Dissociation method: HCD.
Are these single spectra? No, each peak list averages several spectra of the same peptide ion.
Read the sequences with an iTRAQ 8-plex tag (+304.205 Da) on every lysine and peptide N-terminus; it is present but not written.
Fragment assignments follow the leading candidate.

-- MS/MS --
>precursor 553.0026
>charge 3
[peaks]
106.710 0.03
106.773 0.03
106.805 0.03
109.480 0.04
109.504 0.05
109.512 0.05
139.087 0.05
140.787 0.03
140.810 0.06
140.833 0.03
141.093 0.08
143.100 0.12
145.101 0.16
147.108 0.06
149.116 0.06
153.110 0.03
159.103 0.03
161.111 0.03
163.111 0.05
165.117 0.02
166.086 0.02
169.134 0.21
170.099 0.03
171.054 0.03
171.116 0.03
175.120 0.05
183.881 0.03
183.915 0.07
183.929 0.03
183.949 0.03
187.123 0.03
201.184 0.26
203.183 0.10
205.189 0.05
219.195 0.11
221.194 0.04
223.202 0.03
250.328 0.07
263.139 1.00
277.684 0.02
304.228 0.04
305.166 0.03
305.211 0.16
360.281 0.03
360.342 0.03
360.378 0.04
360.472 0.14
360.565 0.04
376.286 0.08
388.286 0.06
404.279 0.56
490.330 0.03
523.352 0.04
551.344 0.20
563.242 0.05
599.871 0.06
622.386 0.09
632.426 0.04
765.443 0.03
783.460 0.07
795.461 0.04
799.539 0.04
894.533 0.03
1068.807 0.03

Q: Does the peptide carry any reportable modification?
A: Nope.

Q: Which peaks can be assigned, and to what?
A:
166.09  y1
263.14  y2
404.28  b1
551.34  b2
622.39  b3
599.87  b6^2
376.29  a1
523.35  a2
305.21  intact tag

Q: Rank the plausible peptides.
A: VFASGKPVPF, confident, 99%

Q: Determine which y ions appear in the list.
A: y1 and y2.

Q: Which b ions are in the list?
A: b1, b2, b3 and b6.

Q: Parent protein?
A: Glycine dehydrogenase (decarboxylating) 1, mitochondrial (GLDP1, Q94B78), residues 507 to 516.

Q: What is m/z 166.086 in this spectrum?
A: m/z 166.086 represents y1, namely the last residue (F), charge 1+.